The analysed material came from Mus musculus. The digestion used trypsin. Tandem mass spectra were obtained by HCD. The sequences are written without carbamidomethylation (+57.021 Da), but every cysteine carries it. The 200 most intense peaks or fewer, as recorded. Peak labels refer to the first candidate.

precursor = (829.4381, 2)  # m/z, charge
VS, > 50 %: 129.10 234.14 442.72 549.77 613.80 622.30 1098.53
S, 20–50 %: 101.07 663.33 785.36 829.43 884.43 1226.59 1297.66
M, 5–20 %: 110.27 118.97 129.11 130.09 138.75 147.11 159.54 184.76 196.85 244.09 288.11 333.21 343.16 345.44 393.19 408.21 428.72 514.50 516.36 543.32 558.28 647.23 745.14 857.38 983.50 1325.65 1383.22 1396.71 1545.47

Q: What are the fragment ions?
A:
ion	m/z
y1	147.11
y2	234.14
y3	333.21
b4	408.21
b6	622.30
b7	785.36
b7++	393.19
b8	884.43
b8++	442.72
b9	983.50
b10	1098.53
b10++	549.77
b11	1226.59
b11++	613.80
b12	1325.65
b12++	663.33
y1-H2O	129.10
y1-NH3	130.09
y5-NH3	543.32
a12	1297.66
precursor++	829.43
int(DQ)	244.09
int(VDQ)	343.16
imm Q	101.07

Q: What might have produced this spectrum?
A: GGRHVDYVVDQVVSK [confident]

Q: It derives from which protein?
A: DNA topoisomerase 2-beta (Top2b, Q64511), residues 331 to 345.